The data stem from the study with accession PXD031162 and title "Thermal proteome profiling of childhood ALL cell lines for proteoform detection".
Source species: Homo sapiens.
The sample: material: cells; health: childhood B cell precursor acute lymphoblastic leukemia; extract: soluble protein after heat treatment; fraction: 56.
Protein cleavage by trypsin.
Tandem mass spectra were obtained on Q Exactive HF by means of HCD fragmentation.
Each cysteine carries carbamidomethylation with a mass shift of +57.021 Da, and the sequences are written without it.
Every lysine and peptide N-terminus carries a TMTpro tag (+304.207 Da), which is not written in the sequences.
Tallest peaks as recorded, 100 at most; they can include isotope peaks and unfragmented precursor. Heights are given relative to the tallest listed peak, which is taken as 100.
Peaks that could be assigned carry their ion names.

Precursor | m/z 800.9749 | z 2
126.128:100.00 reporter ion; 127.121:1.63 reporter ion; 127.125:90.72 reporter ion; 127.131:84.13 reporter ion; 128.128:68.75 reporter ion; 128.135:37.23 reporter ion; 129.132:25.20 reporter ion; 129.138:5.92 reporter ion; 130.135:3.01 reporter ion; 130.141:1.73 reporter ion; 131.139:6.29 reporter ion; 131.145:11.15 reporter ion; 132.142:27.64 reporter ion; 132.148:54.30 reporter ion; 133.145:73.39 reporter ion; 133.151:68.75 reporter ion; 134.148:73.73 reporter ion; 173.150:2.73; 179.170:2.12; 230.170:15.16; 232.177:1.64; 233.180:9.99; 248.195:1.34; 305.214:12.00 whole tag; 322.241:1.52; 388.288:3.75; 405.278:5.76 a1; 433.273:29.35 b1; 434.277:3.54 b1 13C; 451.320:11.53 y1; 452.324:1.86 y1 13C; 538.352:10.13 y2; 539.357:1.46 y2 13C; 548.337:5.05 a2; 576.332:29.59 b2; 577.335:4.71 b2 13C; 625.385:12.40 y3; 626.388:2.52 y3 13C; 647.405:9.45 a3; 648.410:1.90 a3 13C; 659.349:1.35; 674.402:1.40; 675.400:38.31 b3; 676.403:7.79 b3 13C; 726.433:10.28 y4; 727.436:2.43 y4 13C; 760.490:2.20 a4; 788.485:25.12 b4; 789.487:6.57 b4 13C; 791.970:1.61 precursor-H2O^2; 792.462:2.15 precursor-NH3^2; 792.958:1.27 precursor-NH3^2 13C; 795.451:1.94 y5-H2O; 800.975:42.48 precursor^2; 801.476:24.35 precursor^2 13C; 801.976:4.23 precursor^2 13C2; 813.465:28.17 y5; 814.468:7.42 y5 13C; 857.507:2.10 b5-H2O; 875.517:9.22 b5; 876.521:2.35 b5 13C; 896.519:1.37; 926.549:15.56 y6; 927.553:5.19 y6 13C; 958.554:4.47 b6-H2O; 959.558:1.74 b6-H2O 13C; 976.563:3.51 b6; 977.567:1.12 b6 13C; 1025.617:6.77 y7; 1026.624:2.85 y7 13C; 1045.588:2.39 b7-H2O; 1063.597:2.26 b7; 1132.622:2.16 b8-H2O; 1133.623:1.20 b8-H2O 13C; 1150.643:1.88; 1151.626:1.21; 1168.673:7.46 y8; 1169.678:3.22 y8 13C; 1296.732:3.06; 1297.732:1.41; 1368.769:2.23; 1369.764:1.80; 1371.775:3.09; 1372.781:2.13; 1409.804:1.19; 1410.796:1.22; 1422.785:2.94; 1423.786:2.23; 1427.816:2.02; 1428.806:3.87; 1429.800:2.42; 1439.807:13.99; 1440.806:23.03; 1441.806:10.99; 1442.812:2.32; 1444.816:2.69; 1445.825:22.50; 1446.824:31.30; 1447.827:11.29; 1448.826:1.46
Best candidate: QE[+14.0157]VISTSSK (fairly high, 90%)
Formula: C57[13C]14H123N13[15N]4O23
Theoretical neutral mass: 1599.9329 Da
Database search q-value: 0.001
Protein's organism: Homo sapiens